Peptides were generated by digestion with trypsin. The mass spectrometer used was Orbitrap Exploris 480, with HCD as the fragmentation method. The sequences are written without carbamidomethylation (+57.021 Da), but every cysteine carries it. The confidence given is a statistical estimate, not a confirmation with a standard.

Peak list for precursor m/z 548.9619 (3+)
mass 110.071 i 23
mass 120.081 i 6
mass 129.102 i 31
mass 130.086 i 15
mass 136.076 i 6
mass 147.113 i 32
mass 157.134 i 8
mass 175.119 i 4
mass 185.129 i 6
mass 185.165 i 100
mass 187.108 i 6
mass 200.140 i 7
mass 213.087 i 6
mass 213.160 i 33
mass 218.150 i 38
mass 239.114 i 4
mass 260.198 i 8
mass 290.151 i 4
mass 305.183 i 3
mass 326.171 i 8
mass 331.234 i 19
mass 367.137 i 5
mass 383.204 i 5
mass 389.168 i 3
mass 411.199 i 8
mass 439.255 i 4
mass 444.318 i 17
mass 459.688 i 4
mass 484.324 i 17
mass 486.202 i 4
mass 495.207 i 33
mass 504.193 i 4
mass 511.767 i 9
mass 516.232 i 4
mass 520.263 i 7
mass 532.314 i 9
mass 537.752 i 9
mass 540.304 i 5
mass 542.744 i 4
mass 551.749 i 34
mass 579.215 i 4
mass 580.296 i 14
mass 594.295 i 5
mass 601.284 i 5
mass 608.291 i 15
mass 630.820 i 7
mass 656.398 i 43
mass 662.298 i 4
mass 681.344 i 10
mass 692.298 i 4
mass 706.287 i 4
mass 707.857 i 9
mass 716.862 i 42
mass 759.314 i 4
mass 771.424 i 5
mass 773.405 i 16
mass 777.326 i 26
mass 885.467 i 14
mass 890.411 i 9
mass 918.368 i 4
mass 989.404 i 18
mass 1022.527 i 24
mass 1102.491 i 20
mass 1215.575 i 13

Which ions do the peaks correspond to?
147.113 (y1 +K) | 218.150 (y2 +A) | 331.234 (y3 +L) | 444.318 (y4 +I) | 656.398 (y6 +PD) | 771.424 (y7 +D) | 885.467 (y8 +N) | 1022.527 (y9 +H) | 511.767 (y9^2) | 580.296 (y10^2 +H) | 630.820 (y11^2 +T) | 681.344 (y12^2 +T) | 716.862 (y13^2 +A) | 773.405 (y14^2 +L) | 213.160 (b2 +VL) | 601.284 (b11^2) | 129.102 (y1-H2O) | 130.086 (y1-NH3) | 200.140 (y2-H2O) | 707.857 (y13-H2O^2) | 185.165 (a2) | 157.134 (int LA-CO) | 185.129 (int LA) | 213.087 (int DP) | 239.114 (int TH) | 326.171 (int PDI) | 367.137 (int HND) | 389.168 (int HHN) | 411.199 (int ATTH) | 439.255 (int PDIL) | 504.193 (int HHND) | 110.071 (immonium H)

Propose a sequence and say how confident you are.
VLATTHHNDPDILAK (99%)

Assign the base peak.
At m/z 185.165: a2, corresponding to the first 2 residues (VL), charge 1+, minus CO.

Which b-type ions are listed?
b2 and b11.

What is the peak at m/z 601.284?
m/z 601.284 represents b11^2, namely the first 11 residues (VLATTHHNDPD), charge 2+.